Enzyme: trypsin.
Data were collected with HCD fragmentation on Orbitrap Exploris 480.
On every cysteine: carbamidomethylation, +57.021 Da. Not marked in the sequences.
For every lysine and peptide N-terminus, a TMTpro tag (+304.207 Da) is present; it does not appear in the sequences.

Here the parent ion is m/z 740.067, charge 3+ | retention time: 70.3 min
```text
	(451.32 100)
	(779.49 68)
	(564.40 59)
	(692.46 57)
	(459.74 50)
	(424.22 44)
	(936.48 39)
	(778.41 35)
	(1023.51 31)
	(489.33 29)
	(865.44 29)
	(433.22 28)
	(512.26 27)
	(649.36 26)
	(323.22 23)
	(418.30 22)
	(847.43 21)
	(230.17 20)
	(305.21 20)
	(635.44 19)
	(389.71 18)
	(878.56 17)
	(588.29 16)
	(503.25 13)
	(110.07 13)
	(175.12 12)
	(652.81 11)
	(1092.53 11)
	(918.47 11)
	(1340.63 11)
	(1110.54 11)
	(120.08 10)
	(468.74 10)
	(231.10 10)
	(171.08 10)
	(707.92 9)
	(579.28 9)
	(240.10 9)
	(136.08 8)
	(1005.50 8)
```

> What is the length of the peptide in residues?
16 residues in total.

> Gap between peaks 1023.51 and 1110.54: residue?
With a residue mass of 87.03, serine (S) matches the gap of 87.03.

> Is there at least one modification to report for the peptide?
The answer is no.

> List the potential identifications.
LACESASSTEVSGALK (99%)

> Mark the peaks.
231.10 = int. TE, 305.21 = intact tag, 418.30 = b1, 451.32 = y1, 489.33 = b2, 564.40 = y2, 635.44 = y3, 649.36 = b3, 692.46 = y4, 778.41 = b4, 779.49 = y5, 847.43 = b5-H2O, 865.44 = b5, 878.56 = y6, 918.47 = b6-H2O, 936.48 = b6, 1005.50 = b7-H2O, 1023.51 = b7, 1092.53 = b8-H2O, 1110.54 = b8, 1340.63 = b10

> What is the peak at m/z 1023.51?
The ion observed at m/z 1023.51 is b7. It represents the first 7 residues (LACESAS), charge 1+.